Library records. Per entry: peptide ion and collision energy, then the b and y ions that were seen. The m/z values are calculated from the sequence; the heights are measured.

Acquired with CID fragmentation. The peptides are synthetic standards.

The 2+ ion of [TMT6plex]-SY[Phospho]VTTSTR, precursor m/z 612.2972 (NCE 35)
363.199[999] = y3 / 659.300[629] = b3 / 464.246[519] = y4 / 276.167[490] = y2
565.294[490] = y5 / 760.348[490] = b4 / 1049.475[470] = b7 / 175.119[290] = y1
560.232[270] = b2 / 664.362[260] = y6 / 907.392[260] = y7 / 861.396[220] = b5
317.202[180] = b1 / 948.428[80] = b6 / 283.151[40] = y5^2+ / 232.627[20] = y4^2+
454.200[20] = y7^2+ / 332.685[10] = y6^2+

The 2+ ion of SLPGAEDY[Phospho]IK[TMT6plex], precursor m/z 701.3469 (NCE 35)
601.289[999] = y8^2+ / 376.276[50] = y1 / 489.360[20] = y2 / 670.304[20] = b7
847.416[20] = y4 / 1026.418[20] = b9 / 732.389[10] = y3

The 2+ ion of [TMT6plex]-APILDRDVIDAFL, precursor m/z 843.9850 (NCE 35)
669.385[999] = b10^2+ / 778.438[300] = b12^2+ / 704.904[200] = b11^2+ / 1386.763[180] = y12
739.455[160] = b5 / 948.515[130] = y8 / 505.795[110] = b7^2+ / 301.207[70] = b1
611.871[60] = b9^2+ / 555.329[30] = b8^2+ / 624.428[30] = b4 / 511.344[20] = b3
677.387[20] = y6 / 1010.583[20] = b7 / 1063.542[20] = y9 / 1109.652[20] = b8
1222.736[20] = b9 / 1408.800[20] = b11 / 1176.626[10] = y10 / 1337.763[10] = b10

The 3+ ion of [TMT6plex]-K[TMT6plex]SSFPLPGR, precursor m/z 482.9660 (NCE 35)
559.852[999] = b6^2+ / 454.784[749] = b4^2+ / 539.330[480] = y5 / 636.889[320] = b8^2+
381.250[260] = b3^2+ / 503.310[190] = b5^2+ / 175.119[160] = y1 / 329.193[130] = y3
337.734[80] = b2^2+ / 686.398[70] = y6 / 860.462[70] = y8 / 294.218[60] = b1^2+
430.735[60] = y8^2+ / 608.379[50] = b7^2+ / 773.430[50] = y7 / 442.277[40] = y4
587.428[40] = b1 / 270.169[30] = y5^2+ / 908.561[30] = b4 / 343.703[20] = y6^2+
674.460[20] = b2 / 761.492[20] = b3 / 232.140[10] = y2 / 387.219[10] = y7^2+
1118.697[10] = b6

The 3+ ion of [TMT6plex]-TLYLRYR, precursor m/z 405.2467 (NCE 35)
444.302[999] = b2 / 438.779[839] = b5^2+ / 607.365[619] = b3 / 338.182[400] = y2
520.311[220] = b6^2+ / 175.119[210] = y1 / 331.218[200] = b1 / 385.719[190] = y5^2+
442.261[160] = y6^2+ / 720.449[80] = b4 / 494.283[40] = y3 / 247.645[30] = y3^2+
770.431[10] = y5 / 883.515[10] = y6

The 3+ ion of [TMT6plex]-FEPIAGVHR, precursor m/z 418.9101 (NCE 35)
506.281[999] = b2 / 539.305[849] = y5 / 468.268[470] = y4 / 603.334[450] = b3
540.806[410] = b8^2+ / 270.156[350] = y5^2+ / 716.418[290] = b4 / 411.246[170] = y3
175.119[120] = y1 / 312.178[120] = y2 / 234.638[80] = y4^2+ / 375.224[80] = y7^2+
377.239[40] = b1 / 156.593[30] = y2^2+ / 652.389[30] = y6 / 787.455[30] = b5
844.477[30] = b6 / 206.127[20] = y3^2+ / 326.698[20] = y6^2+

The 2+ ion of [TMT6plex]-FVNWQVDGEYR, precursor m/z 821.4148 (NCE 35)
1118.583[999] = b7 / 524.246[949] = y4 / 338.182[420] = y2 / 1304.647[340] = b9
1265.591[190] = y10 / 590.350[160] = b3 / 1166.522[160] = y9 / 377.239[150] = b1
904.488[150] = b5 / 476.307[120] = b2 / 1003.556[120] = b6 / 776.429[110] = b4
1052.480[80] = y8 / 866.400[60] = y7 / 1467.711[60] = b10 / 738.342[50] = y6
639.273[40] = y5 / 1175.605[30] = b8 / 633.299[20] = y10^2+

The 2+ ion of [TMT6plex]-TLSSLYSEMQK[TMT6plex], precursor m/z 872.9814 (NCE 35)
851.449[999] = y5 / 1014.513[569] = y6 / 731.450[480] = b5 / 635.375[460] = y3
894.513[360] = b6 / 376.276[340] = y1 / 1110.588[340] = b8 / 618.366[330] = b4
1301.661[320] = y9 / 1214.629[310] = y8 / 444.302[250] = b2 / 531.334[240] = b3
1369.687[230] = b10 / 1414.745[230] = y10 / 1127.597[210] = y7 / 764.417[200] = y4
504.334[180] = y2 / 331.218[170] = b1 / 981.545[150] = b7 / 1241.629[130] = b9
426.228[50] = y5^2+ / 707.876[20] = y10^2+

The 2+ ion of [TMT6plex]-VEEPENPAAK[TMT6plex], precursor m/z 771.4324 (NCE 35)
955.541[999] = y7 / 587.324[929] = b3 / 615.403[559] = y4 / 458.281[380] = b2
927.462[370] = b6 / 729.446[280] = y5 / 1213.626[280] = y9 / 813.419[250] = b5
1084.584[230] = y8 / 376.276[210] = y1 / 329.239[200] = b1 / 1166.589[190] = b9
447.313[160] = y2 / 1095.552[130] = b8 / 429.748[50] = y6^2+ / 518.350[40] = y3
684.377[40] = b4 / 858.488[40] = y6 / 1024.515[20] = b7

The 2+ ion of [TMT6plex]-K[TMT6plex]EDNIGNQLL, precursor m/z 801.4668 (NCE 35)
679.377[999] = b8^2+ / 735.919[759] = b9^2+ / 831.498[230] = b3 / 615.348[120] = b7^2+
529.816[60] = b5^2+ / 771.436[60] = y7 / 1058.625[50] = b5 / 657.393[40] = y6
945.541[40] = b4 / 558.327[30] = b6^2+ / 716.471[30] = b2 / 1115.646[30] = b6
1229.689[30] = b7 / 587.428[20] = b1

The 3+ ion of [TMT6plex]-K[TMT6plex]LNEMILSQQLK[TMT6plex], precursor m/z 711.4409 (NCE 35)
594.365[999] = b6^2+ / 650.907[967] = b7^2+ / 537.823[451] = b5^2+ / 822.481[451] = b10^2+
832.509[451] = y5 / 694.423[419] = b8^2+ / 376.276[354] = y1 / 489.360[354] = y2
617.418[322] = y3 / 472.302[258] = b4^2+ / 758.452[226] = b9^2+ / 945.593[226] = y6
745.477[193] = y4 / 879.023[129] = b11^2+ / 407.781[97] = b3^2+ / 595.362[97] = y8^2+
1187.722[97] = b6 / 814.555[64] = b3 / 943.598[64] = b4 / 1058.677[64] = y7
1300.806[64] = b7 / 473.300[32] = y6^2+ / 659.884[32] = y9^2+ / 700.512[32] = b2
1074.638[32] = b5 / 1189.718[32] = y8

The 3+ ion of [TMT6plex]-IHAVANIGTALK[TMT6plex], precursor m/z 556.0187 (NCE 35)
474.795[999] = b7^2+ / 489.360[569] = y2 / 589.348[549] = b10^2+ / 645.890[480] = b11^2+
376.276[420] = y1 / 418.253[420] = b6^2+ / 718.466[340] = y5 / 503.306[200] = b8^2+
661.445[110] = y4 / 650.419[60] = b4 / 560.397[50] = y3 / 721.456[50] = b5
835.499[50] = b6 / 361.232[40] = b5^2+ / 948.583[40] = b7 / 325.713[30] = b4^2+
662.401[30] = y11^2+ / 416.279[20] = y6^2+ / 480.313[20] = b2 / 276.179[10] = b3^2+
473.300[10] = y7^2+ / 831.550[10] = y6

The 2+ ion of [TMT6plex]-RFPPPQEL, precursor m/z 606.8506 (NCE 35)
541.303[999] = b7^2+ / 680.361[569] = y6 / 476.782[390] = b6^2+ / 583.309[320] = y5
533.340[290] = b2 / 386.271[240] = b1 / 412.753[200] = b5^2+ / 486.256[140] = y4
952.557[120] = b6 / 364.226[110] = b4^2+ / 630.393[60] = b3 / 827.430[60] = y7
727.445[50] = b4 / 824.498[20] = b5 / 1081.599[20] = b7 / 261.145[10] = y2

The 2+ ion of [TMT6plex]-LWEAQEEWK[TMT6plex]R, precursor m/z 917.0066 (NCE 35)
1175.637[999] = y7 / 658.376[964] = b3 / 1490.759[896] = y9 / 718.456[861] = y3
1115.557[861] = b7 / 847.499[689] = y4 / 829.951[620] = b9^2+ / 986.514[620] = b6
1658.894[500] = b9 / 1304.680[482] = y8 / 343.254[465] = b1 / 745.883[379] = y9^2+
529.334[327] = b2 / 588.322[327] = y7^2+ / 857.472[310] = b5 / 729.413[293] = b4
1104.600[241] = y6 / 976.541[224] = y5 / 1301.636[121] = b8 / 532.377[103] = y2
652.843[52] = y8^2+